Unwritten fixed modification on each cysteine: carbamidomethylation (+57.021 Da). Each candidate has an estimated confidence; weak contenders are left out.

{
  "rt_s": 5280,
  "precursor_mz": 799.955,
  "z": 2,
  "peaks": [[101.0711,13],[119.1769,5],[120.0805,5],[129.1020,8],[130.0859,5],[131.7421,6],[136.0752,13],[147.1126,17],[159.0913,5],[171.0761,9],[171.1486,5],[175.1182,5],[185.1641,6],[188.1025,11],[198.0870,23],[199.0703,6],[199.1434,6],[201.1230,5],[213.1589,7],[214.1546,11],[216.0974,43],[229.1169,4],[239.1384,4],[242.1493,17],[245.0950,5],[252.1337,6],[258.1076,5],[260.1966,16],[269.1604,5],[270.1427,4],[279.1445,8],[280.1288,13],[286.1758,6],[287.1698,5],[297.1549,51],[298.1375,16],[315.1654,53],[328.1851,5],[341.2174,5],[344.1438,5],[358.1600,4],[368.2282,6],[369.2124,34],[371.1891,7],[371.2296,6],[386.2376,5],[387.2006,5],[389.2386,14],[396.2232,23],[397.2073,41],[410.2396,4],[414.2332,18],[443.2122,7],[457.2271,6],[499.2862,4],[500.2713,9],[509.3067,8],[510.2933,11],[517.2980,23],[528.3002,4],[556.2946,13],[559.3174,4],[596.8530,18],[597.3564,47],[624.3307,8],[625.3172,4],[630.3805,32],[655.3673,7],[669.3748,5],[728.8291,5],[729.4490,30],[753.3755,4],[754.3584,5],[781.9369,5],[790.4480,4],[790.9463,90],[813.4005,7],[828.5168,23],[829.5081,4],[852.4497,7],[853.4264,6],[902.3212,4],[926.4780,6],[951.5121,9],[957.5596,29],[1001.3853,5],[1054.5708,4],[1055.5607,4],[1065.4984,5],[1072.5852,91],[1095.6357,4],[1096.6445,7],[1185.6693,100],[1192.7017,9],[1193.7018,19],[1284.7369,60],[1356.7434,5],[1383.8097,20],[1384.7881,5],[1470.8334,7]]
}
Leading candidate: QSVVLDEVVLQELK
Match probability: 99%
Share of listed intensity explained: 76%
Backbone bonds with an ion: 13 of 13
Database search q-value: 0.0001
Assigned peaks:
m/z 147.11: y1 +K
m/z 260.20: y2 +L
m/z 389.24: y3 +E
m/z 517.30: y4 +Q
m/z 630.38: y5 +L
m/z 729.45: y6 +V
m/z 828.52: y7 +V
m/z 957.56: y8 +E
m/z 1072.59: y9 +D
m/z 1185.67: y10 +L
m/z 1284.74: y11 +V
m/z 1383.81: y12 +V
m/z 1470.83: y13 +S
m/z 216.10: b2 +QS
m/z 315.17: b3 +V
m/z 414.23: b4 +V
m/z 129.10: y1-H2O
m/z 130.09: y1-NH3
m/z 371.23: y3-H2O
m/z 499.29: y4-H2O
m/z 500.27: y4-NH3
m/z 1054.57: y9-H2O
m/z 1055.56: y9-NH3
m/z 198.09: b2-H2O
m/z 199.07: b2-NH3
m/z 297.15: b3-H2O
m/z 298.14: b3-NH3
m/z 396.22: b4-H2O
m/z 397.21: b4-NH3
m/z 509.31: b5-H2O
m/z 510.29: b5-NH3
m/z 624.33: b6-H2O
m/z 625.32: b6-NH3
m/z 753.38: b7-H2O
m/z 754.36: b7-NH3
m/z 852.45: b8-H2O
m/z 853.43: b8-NH3
m/z 951.51: b9-H2O
m/z 101.07: a1
m/z 188.10: a2
m/z 287.17: a3
m/z 386.24: a4
m/z 790.95: precursor-H2O 2+
m/z 171.15: internal VV-CO
m/z 185.16: internal VL-CO
m/z 199.14: internal VV
m/z 201.12: internal LD-CO
m/z 213.16: internal VL
m/z 214.15: internal LQ-CO
m/z 229.12: internal LD
m/z 242.15: internal LQ
m/z 258.11: internal QE
m/z 286.18: internal SVV
m/z 328.19: internal VLD
m/z 341.22: internal VLQ
m/z 344.14: internal DEV
m/z 358.16: internal LDE
m/z 371.19: internal LQE
m/z 443.21: internal DEVV
m/z 457.23: internal VLDE

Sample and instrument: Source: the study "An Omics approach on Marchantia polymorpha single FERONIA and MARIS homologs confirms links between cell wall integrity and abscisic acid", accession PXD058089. The biological source of the sample is Marchantia polymorpha. Recorded for this sample: run type: fraction series; material: thallus with rhizoids; pooled conditions: Tak-1, Tak-2, Mpfer-1, Mpmri-1; extract: strong cation exchange fractionation; fraction: SCX fraction 7. The protein sample was treated with trypsin for digestion. Instrument = Q Exactive Plus; fragmentation = HCD.